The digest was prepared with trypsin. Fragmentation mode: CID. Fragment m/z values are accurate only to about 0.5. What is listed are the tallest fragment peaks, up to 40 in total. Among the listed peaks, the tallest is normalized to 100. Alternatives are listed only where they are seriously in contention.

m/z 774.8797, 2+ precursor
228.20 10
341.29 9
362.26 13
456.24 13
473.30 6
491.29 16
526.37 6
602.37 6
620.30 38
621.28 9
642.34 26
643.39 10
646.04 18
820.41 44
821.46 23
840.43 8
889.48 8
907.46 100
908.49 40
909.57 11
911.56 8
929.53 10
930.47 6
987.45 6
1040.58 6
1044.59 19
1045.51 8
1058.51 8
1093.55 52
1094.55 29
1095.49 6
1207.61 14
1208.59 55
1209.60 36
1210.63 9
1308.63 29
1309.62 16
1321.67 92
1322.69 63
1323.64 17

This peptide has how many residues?
A total of 13 residues.

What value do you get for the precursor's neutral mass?
The m/z less the proton mass (1.00728), all multiplied by 2, is 1547.745 Da.

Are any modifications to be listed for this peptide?
None.

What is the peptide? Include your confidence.
VQLDWSSIEESQK, secure

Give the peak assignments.
- y3, 362.26
- y4, 491.29
- y5, 620.30
- y7, 820.41
- y8, 907.46
- y9, 1093.55
- y10, 1208.59
- y11, 1321.67
- b2, 228.20
- b3, 341.29
- b4, 456.24
- b5, 642.34
- b8, 929.53
- b9, 1058.51
- y4-H2O, 473.30
- y5-H2O, 602.37
- y8-H2O, 889.48
- b8-H2O, 911.56
- b9-H2O, 1040.58
- y5 M+1, 621.28
- b5 M+1, 643.39
- y7 M+1, 821.46
- y8 M+1, 908.49
- b8 M+1, 930.47
- y9 M+1, 1094.55
- y10 M+1, 1209.60
- y11 M+1, 1322.69

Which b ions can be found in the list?
b2, b3, b4, b5, b8 and b9.

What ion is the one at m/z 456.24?
Peak at m/z 456.24, assigned b4: the first 4 residues (VQLD), charge 1+.